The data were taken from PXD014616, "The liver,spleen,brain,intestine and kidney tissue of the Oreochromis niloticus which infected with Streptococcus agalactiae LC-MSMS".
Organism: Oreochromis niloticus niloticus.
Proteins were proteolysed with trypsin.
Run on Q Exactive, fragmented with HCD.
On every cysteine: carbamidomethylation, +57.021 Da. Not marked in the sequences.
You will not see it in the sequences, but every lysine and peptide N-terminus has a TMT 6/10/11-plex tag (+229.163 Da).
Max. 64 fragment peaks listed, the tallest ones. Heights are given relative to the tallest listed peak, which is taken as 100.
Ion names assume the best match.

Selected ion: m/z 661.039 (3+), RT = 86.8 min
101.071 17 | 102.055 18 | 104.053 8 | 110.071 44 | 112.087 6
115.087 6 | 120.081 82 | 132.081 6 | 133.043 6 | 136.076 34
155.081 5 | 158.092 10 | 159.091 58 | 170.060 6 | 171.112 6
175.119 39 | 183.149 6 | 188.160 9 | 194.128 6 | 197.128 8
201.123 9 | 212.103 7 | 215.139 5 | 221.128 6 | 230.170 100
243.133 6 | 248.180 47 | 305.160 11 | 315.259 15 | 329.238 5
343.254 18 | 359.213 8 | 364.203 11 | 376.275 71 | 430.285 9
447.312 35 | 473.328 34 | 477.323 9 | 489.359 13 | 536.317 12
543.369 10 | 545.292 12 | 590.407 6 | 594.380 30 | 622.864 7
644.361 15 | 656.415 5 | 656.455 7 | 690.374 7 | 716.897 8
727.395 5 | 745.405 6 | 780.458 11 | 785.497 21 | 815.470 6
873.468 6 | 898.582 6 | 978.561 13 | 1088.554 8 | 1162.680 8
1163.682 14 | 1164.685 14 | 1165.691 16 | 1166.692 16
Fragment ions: 376.28 (y1 +K), 447.31 (y2 +A), 594.38 (y3 +F), 780.46 (y4 +W), 359.21 (b1 +E), 545.29 (b2 +W), 644.36 (b3 +V), 745.41 (b4 +T), 873.47 (b5 +Q), 1088.55 (b8 +ASG), 430.29 (y2-NH3), 727.40 (b4-H2O), 101.07 (imm Q), 102.06 (imm E), 120.08 (imm F), 159.09 (imm W), 230.17 (whole tag)
Best hit: EWVTQASGLWFAK
Posterior probability: 99%
Mods: only the fixed ones | Share of listed intensity explained: 46% | Backbone bonds with an ion: 10 of 12 | From protein: Carboxypeptidase A1 (CPA1, A0A669BTI9) | Residues: 218-230 | Taxon: Oreochromis niloticus | Observed mass: 1980.095 Da